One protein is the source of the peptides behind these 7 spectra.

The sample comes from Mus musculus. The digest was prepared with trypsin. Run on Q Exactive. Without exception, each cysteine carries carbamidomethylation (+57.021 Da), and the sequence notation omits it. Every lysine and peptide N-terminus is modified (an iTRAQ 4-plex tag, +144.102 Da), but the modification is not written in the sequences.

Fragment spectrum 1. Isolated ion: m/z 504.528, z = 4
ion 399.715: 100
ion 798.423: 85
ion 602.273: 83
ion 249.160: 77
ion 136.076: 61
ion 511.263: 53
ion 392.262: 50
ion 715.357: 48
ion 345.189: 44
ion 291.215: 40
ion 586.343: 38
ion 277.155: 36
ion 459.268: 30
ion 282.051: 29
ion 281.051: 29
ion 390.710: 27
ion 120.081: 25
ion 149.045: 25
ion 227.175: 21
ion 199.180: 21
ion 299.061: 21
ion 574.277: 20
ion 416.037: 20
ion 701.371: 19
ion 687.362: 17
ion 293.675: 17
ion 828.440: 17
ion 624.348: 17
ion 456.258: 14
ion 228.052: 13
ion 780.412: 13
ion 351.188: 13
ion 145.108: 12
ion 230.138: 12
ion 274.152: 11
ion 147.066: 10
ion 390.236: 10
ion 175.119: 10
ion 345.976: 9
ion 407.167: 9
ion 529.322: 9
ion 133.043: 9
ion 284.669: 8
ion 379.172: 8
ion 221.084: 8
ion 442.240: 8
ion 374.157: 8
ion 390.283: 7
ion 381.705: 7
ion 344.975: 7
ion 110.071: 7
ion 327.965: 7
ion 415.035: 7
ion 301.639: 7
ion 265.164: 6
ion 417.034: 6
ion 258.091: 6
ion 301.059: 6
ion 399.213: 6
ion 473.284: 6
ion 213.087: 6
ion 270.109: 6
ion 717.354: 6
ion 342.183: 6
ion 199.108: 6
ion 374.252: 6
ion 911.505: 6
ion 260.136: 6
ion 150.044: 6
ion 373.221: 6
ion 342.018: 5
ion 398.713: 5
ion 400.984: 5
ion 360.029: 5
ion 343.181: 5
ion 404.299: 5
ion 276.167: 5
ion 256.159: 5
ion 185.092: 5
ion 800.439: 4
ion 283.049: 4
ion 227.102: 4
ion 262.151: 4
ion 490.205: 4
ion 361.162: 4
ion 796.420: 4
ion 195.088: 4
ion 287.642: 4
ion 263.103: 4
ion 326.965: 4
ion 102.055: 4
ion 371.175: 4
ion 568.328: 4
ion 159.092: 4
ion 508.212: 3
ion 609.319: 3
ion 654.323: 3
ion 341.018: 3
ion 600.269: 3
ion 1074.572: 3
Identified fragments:
291.215 y1 +K
392.262 y2 +T
529.322 y3 +H
265.164 y3++
586.343 y4 +G
293.675 y4++
701.371 y5 +D
351.188 y5++
798.423 y6 +P
399.715 y6++
911.505 y7 +I
456.258 y7++
1074.572 y8 +Y
274.152 b1 +E
345.189 b2 +A
442.240 b3 +P
602.273 b4 +C
715.357 b5 +I
828.440 b6 +L
374.252 y2-H2O
256.159 y3-H2O++
568.328 y4-H2O
284.669 y4-H2O++
342.183 y5-H2O++
780.412 y6-H2O
390.710 y6-H2O++
574.277 a4
687.362 a5
185.092 internal PD-CO
195.088 internal GH
199.180 internal IL-CO
213.087 internal PD
227.175 internal IL
249.160 internal IY-CO
258.091 internal PC
270.109 internal PDG
277.155 internal IY
371.175 internal PCI
390.236 internal LIY
407.167 internal PDGH
508.212 internal PDGHT
102.055 imm E
110.071 imm H
133.043 imm C(cam)
136.076 imm Y
145.108 intact tag
Proposed peptide: EAPCILIYIPDGHTK, 0.99

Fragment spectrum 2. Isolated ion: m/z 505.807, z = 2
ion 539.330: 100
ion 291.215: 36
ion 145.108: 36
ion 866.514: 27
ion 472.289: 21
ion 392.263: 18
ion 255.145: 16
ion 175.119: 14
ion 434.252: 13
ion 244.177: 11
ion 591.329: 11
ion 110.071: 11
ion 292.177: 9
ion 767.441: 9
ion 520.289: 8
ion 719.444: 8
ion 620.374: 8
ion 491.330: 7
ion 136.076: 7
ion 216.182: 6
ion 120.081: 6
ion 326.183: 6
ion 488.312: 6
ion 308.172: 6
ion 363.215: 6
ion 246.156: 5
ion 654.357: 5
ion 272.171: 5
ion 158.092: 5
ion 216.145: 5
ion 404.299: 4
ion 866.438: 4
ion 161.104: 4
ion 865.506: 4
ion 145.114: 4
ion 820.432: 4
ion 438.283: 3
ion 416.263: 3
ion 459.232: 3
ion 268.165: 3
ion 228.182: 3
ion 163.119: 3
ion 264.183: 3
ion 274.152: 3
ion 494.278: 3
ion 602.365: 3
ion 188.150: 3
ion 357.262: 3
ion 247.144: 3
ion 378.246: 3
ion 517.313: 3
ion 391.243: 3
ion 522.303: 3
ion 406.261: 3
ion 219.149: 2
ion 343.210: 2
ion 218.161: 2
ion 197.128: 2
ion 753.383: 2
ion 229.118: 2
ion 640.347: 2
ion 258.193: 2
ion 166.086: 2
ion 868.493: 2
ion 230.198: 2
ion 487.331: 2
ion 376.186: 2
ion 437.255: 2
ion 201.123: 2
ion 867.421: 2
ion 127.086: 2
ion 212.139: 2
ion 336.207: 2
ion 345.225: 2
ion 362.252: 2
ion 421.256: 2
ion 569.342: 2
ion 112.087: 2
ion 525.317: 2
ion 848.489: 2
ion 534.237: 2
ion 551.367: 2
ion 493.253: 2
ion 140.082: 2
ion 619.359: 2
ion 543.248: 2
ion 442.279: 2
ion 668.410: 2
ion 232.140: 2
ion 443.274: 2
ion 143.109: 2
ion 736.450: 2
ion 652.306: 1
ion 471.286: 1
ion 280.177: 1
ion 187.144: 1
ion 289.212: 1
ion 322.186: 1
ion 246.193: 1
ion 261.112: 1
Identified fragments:
175.119 y1 +R
272.171 y2 +P
343.210 y3 +A
442.279 y4 +V
539.330 y5 +P
654.357 y6 +D
767.441 y7 +I
244.177 b1 +V
357.262 b2 +I
472.289 b3 +D
569.342 b4 +P
668.410 b5 +V
158.092 y1-NH3
255.145 y2-NH3
326.183 y3-NH3
522.303 y5-NH3
216.182 a1
268.165 internal PVA
112.087 imm R-NH3
145.108 intact tag
Proposed peptide: VIDPVAPR, 0.99

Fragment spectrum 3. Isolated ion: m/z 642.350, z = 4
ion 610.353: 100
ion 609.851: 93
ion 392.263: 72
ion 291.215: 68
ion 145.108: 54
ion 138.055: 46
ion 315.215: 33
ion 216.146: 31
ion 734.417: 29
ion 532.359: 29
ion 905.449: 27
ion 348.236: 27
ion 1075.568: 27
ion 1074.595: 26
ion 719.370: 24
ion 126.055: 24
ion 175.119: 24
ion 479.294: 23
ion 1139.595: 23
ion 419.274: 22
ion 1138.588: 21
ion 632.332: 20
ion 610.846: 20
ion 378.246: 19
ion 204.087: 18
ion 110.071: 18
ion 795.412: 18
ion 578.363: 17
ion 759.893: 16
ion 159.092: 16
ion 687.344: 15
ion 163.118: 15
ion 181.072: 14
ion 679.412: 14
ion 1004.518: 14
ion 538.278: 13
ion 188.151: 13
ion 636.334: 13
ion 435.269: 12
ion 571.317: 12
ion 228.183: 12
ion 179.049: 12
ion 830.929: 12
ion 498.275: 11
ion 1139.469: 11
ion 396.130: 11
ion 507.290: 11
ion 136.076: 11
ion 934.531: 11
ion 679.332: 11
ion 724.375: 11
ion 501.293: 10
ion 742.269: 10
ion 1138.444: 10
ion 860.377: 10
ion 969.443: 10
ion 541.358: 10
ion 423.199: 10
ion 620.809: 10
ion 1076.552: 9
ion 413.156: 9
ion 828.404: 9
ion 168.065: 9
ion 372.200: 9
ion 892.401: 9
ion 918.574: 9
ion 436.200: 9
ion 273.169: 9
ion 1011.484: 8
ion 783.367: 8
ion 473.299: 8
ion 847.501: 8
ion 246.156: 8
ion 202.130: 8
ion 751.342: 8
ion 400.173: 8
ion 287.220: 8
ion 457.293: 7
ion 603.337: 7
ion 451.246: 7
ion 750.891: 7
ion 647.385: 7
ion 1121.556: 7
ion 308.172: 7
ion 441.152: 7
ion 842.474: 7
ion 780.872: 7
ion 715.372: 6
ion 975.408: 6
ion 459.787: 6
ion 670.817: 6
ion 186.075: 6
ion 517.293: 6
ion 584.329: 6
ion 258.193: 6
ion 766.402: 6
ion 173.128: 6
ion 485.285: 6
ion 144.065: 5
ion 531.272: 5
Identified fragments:
291.215 y1 +K
392.263 y2 +T
479.294 y3 +S
578.363 y4 +V
679.412 y5 +T
246.156 b1 +T
498.275 b6++
632.332 b9++ +PGN
724.375 b11++ +PS
759.893 b12++ +A
795.412 b13++ +A
830.929 b14++ +A
1138.588 b20++
1075.568 b7-NH3
715.372 b11-H2O++
750.891 b12-H2O++
136.076 imm Y
145.108 intact tag
Proposed peptide: TGQEYKPGNPSAAAVQTVSTK, 0.99

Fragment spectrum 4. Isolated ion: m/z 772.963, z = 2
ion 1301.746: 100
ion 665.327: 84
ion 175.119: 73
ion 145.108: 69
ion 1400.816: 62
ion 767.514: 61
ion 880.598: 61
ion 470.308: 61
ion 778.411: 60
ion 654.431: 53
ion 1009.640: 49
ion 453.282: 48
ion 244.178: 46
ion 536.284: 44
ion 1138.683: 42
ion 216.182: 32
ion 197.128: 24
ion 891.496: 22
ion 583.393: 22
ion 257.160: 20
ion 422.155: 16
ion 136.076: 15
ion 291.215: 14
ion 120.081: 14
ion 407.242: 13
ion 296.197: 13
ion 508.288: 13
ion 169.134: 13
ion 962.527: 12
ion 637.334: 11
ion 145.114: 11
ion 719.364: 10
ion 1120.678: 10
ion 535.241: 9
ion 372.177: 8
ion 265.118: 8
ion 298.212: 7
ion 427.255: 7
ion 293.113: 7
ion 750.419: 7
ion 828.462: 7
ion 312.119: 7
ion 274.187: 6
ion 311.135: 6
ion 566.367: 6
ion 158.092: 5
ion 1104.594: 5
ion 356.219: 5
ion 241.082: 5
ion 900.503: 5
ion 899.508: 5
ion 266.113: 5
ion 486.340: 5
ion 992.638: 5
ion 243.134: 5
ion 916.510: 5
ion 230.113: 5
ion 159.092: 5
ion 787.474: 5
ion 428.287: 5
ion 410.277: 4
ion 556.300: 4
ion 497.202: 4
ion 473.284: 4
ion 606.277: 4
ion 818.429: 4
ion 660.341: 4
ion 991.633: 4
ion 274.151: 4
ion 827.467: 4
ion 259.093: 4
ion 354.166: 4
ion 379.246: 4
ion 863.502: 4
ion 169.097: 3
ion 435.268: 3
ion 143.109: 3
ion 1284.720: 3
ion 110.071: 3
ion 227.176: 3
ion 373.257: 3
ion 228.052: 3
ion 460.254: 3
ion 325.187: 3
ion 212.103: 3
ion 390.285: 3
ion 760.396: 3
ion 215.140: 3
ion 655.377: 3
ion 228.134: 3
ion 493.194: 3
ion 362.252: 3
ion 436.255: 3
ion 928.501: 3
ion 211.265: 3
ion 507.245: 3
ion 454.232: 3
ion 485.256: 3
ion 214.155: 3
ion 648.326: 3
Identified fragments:
175.119 y1 +R
274.187 y2 +V
373.257 y3 +V
470.308 y4 +P
583.393 y5 +I
654.431 y6 +A
767.514 y7 +L
880.598 y8 +L
1009.640 y9 +E
1138.683 y10 +E
1301.746 y11 +Y
244.178 b1 +V
407.242 b2 +Y
536.284 b3 +E
665.327 b4 +E
778.411 b5 +L
891.496 b6 +L
962.527 b7 +A
158.092 y1-NH3
257.160 y2-NH3
453.282 y4-NH3
566.367 y5-NH3
991.633 y9-H2O
1120.678 y10-H2O
1284.720 y11-NH3
760.396 b5-H2O
216.182 a1
379.246 a2
508.288 a3
637.334 a4
750.419 a5
863.502 a6
169.134 internal PV-CO
197.128 internal PV
215.140 internal EL-CO
227.176 internal LL
241.082 internal EE-H2O
243.134 internal EL
259.093 internal EE
265.118 internal YE-CO
293.113 internal YE
296.197 internal PVV
298.212 internal LLA
354.166 internal EEL-H2O
356.219 internal ELL
372.177 internal EEL
422.155 internal YEE
427.255 internal ELLA
535.241 internal YEEL
136.076 imm Y
145.108 intact tag
992.638 y9-H2O isotope
Proposed peptide: VYEELLAIPVVR, 0.99

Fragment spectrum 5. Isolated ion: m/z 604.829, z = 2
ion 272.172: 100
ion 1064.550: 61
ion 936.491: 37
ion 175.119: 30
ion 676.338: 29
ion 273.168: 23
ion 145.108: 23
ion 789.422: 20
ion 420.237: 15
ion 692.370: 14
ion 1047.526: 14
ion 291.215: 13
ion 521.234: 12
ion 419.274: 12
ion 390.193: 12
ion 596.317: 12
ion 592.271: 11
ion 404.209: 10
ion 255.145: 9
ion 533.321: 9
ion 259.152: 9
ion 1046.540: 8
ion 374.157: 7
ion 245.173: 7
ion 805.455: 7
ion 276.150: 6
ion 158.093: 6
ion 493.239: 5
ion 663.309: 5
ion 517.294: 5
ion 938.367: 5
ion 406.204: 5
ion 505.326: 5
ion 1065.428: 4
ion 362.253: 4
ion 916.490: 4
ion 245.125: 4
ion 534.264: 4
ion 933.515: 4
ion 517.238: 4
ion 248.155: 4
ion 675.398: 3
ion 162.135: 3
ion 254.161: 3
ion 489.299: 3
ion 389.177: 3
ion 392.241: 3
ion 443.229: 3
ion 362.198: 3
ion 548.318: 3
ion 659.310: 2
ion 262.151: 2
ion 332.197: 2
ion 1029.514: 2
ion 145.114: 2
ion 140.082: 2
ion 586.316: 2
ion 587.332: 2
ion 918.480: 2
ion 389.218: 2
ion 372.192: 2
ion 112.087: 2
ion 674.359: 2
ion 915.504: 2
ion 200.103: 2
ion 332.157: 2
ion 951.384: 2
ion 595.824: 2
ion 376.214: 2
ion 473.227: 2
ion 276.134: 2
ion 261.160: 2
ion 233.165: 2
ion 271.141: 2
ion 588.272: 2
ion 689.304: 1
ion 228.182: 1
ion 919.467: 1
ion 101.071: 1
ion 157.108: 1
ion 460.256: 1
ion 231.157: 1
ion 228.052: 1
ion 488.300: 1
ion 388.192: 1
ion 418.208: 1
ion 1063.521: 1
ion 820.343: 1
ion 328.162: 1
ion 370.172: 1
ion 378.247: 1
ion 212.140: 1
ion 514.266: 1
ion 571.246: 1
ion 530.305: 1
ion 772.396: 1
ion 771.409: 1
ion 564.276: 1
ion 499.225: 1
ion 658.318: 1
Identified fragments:
175.119 y1 +R
262.151 y2 +S
406.204 y4 +GS
534.264 y5 +Q
676.338 y7 +AA
789.422 y8 +I
936.491 y9 +F
273.168 b1 +Q
420.237 b2 +F
533.321 b3 +I
675.398 b5 +AA
157.108 y1-H2O
158.093 y1-NH3
245.125 y2-NH3
332.157 y3-NH3
388.192 y4-H2O
389.177 y4-NH3
517.238 y5-NH3
588.272 y6-NH3
659.310 y7-NH3
771.409 y8-H2O
772.396 y8-NH3
918.480 y9-H2O
919.467 y9-NH3
587.332 b4-NH3
245.173 a1
392.241 a2
505.326 a3
595.824 p-H2O++
596.317 p-NH3++
271.141 internal AAQ
328.162 internal AAQG
332.197 internal FIA
101.071 imm Q
112.087 imm R-NH3
145.108 intact tag
Proposed peptide: QFIAAQGSSR, 0.99

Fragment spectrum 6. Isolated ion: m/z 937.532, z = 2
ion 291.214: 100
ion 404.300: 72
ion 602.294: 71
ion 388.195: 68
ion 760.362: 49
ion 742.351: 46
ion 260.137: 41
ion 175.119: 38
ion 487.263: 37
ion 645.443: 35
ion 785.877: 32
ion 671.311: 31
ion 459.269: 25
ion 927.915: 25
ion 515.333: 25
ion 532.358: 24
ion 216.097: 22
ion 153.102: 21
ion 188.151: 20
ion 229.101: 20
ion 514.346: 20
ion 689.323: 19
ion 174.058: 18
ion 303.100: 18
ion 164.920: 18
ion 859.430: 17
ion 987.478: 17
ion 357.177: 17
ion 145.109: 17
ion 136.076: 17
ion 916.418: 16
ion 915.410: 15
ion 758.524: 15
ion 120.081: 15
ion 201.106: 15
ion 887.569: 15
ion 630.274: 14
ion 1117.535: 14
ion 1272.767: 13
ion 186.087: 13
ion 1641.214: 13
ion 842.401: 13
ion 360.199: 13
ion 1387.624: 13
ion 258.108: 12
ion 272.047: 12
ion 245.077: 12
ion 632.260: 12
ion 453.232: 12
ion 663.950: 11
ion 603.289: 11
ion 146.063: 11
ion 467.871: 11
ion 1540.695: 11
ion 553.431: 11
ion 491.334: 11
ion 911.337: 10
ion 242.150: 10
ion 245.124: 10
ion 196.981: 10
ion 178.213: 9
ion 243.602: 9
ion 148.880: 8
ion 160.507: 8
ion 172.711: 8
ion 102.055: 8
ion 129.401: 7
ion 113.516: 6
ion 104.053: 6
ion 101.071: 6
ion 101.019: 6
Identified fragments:
291.214 y1 +K
404.300 y2 +L
532.358 y3 +Q
645.443 y4 +L
758.524 y5 +L
887.569 y6 +E
1272.767 y10
260.137 b1 +D
388.195 b2 +Q
487.263 b3 +V
602.294 b4 +D
689.323 b5 +S
760.362 b6 +A
859.430 b7 +V
987.478 b8 +Q
514.346 y3-H2O
515.333 y3-NH3
671.311 b5-H2O
742.351 b6-H2O
842.401 b7-NH3
360.199 a2
459.269 a3
242.150 internal LQ
258.108 internal QE
357.177 internal VQE
101.071 imm Q
102.055 imm E
145.109 intact tag
Proposed peptide: DQVDSAVQELLQLK, 0.99

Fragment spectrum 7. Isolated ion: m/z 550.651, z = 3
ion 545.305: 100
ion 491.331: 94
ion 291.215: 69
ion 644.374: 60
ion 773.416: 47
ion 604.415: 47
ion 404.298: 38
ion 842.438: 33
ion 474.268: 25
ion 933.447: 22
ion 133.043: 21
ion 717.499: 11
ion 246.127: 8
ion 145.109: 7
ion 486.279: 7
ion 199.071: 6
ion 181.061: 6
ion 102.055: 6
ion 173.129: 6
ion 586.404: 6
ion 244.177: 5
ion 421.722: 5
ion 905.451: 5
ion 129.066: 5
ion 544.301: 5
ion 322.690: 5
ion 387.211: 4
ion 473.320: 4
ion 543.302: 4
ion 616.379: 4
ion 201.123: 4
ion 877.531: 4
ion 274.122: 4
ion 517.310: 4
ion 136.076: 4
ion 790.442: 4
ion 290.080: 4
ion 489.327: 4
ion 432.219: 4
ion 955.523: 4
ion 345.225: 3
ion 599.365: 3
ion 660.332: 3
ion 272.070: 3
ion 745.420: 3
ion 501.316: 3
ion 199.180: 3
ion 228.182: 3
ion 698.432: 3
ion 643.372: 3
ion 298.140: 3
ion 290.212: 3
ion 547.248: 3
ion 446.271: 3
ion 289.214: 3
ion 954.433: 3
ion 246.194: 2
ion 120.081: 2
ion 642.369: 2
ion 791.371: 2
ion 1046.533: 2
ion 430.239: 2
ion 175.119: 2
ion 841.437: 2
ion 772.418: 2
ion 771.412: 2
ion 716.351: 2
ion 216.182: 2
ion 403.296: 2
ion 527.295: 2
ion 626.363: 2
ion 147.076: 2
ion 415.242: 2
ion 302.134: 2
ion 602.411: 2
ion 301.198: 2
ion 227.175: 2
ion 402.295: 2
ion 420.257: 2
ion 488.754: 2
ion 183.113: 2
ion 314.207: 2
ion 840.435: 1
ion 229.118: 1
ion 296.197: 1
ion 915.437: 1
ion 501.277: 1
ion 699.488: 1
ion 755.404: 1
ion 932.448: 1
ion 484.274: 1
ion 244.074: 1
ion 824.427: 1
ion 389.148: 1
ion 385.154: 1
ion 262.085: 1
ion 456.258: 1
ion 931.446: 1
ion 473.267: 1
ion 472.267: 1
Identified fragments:
291.215 y1 +K
404.298 y2 +L
491.331 y3 +S
604.415 y4 +L
717.499 y5 +L
877.531 y6 +C
244.177 b1 +V
345.225 b2 +T
474.268 b3 +E
545.305 b4 +A
644.374 b5 +V
773.416 b6 +E
933.447 b7 +C
1046.533 b8 +L
473.320 y3-H2O
586.404 y4-H2O
699.488 y5-H2O
456.258 b3-H2O
527.295 b4-H2O
626.363 b5-H2O
755.404 b6-H2O
915.437 b7-H2O
216.182 a1
446.271 a3
517.310 a4
616.379 a5
745.420 a6
905.451 a7
173.129 internal LS-CO
183.113 internal LS-H2O
199.180 internal LL-CO
201.123 internal LS
227.175 internal LL
229.118 internal VE
246.127 internal CL-CO
262.085 internal EC-CO
272.070 internal EC-H2O
274.122 internal CL
290.080 internal EC
296.197 internal LLS-H2O
302.134 internal TEA
314.207 internal LLS
389.148 internal VEC
102.055 imm E
133.043 imm C(cam)
145.109 intact tag
Proposed peptide: VTEAVECLLSLK, 0.99

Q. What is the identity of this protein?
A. Bifunctional glutamate/proline--tRNA ligase (Eprs1, Q8CGC7).